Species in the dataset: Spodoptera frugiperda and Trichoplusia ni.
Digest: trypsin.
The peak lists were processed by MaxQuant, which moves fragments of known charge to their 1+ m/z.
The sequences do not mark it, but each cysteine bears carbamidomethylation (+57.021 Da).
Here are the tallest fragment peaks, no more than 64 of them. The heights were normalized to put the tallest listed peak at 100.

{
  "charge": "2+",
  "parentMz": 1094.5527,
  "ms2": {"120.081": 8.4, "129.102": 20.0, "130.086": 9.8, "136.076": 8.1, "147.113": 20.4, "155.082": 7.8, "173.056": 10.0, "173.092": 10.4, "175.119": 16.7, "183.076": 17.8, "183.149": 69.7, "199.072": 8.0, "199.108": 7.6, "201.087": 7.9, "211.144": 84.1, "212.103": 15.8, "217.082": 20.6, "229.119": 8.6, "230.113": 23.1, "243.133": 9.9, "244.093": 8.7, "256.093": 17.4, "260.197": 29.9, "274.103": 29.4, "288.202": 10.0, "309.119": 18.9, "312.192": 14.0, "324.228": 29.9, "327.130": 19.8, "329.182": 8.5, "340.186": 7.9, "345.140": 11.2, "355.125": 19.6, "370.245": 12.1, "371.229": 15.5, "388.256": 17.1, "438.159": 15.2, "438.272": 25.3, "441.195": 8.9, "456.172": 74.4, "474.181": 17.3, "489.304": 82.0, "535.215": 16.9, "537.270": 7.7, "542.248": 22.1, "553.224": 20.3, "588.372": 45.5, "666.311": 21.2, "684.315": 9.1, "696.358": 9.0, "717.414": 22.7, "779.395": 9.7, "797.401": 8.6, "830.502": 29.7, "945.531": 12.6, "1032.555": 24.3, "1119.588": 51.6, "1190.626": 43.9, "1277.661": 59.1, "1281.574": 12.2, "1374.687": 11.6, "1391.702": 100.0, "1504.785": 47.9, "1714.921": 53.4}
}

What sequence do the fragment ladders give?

The precursor, m/z 1094.5527 with charge state 2+, has neutral mass 2187.091 Da.

Here is the y series, read from the C-terminus and starting from water plus a proton (19.018):
y1 147.113: +128.095 = K
y2 260.197: +113.084 = L/I
y3 388.256: +128.059 = Q
y4 489.304: +101.048 = T
y5 588.372: +99.068 = V
y6 717.414: +129.042 = E
y7 830.502: +113.088 = L/I
y8 945.531: +115.029 = D
y9 1032.555: +87.024 = S
y10 1119.588: +87.033 = S
y11 1190.626: +71.038 = A
y12 1277.661: +87.035 = S
y13 1391.702: +114.041 = N
y14 1504.785: +113.083 = L/I
y16 1714.921: +210.136 = a gap, perhaps L/I + P
Delta (MH+ - last y): 473.18 = a gap, not read here

The b series goes from the N-terminus, and its starting value is a proton (1.007):
b2 201.087: +200.080 = a gap, perhaps A + E
b 474.181: +273.094 = a gap, perhaps S + W
b 684.315: +210.134 = a gap, perhaps L/I + P
b 797.401: +113.086 = L/I

Putting the steps together: [200.080 Da][273.094 Da][210.134 Da]LNSASSDLEVTQLK. This is not a full sequence. L = Leu or Ile.

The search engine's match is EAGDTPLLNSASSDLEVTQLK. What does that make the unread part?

200.080 = EA (calculated 200.080)
273.094 = GDT (calculated 273.096)
210.134 = PL (calculated 210.137)
The peptide's calculated mass is 2187.091 Da.

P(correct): 0.99
Explained peaks: y1 (147.113), y2 (260.197), y3 (388.256), y4 (489.304), y5 (588.372), y6 (717.414), y7 (830.502), y8 (945.531), y9 (1032.555), y10 (1119.588), y11 (1190.626), y12 (1277.661), y13 (1391.702), y13(2+) (696.358), y14 (1504.785), y16 (1714.921), b2 (201.087), b5 (474.181), b7 (684.315), b8 (797.401), y1-H2O (129.102), y1-NH3 (130.086), y3-H2O (370.245), y3-NH3 (371.229), y13-NH3 (1374.687), b2-H2O (183.076), b4-H2O (355.125), b5-H2O (456.172), b6-H2O (553.224), b7-H2O (666.311), b8-H2O (779.395), a2 (173.092), a3 (230.113), internal GD (173.056), internal PL-CO (183.149), internal DT-H2O (199.072), internal TP (199.108), internal PL (211.144), internal DT (217.082), internal DL (229.119), internal LE (243.133), internal AGD (244.093), internal GDT-H2O (256.093), internal GDT (274.103), internal TPL (312.192), internal PLL (324.228), internal VTQ (329.182), internal AGDT (345.140), internal PLLN (438.272)